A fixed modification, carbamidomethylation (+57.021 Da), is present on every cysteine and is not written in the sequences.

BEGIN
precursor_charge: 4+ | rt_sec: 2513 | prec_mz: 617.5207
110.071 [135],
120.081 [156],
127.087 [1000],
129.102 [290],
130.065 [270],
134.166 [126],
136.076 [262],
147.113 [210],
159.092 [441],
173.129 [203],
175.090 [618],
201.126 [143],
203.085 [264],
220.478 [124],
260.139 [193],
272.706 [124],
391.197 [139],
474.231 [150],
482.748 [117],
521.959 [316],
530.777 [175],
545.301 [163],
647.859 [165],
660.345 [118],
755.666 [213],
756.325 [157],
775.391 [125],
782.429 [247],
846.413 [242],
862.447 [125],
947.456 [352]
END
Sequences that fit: {"AMTWSHNDM[Oxidation]WMLTADHGGYVK": "65%", "AMTWSHNDMWM[Oxidation]LTADHGGYVK": "20%"}
Species: Homo sapiens | Measured neutral mass: 2466.054 Da
Fragment ions, taking the likeliest candidate: imm. H (110.07), y1-H2O (129.10), imm. Y (136.08), y1 (147.11), imm. W (159.09), a2 (175.09), b2 (203.09), y9^2+ (474.23), y10^2+ (530.78), y6 (660.35), y19^3+ (755.67), y8 (846.41), y9 (947.46)

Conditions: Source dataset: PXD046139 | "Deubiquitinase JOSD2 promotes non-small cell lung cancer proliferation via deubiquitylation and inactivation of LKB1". Species of origin: Homo sapiens. Recorded for this sample: material: cell lysate affinity pull-down. Peptides were produced with trypsin as the protease. Fragmentation: HCD; instrument: Q Exactive Plus.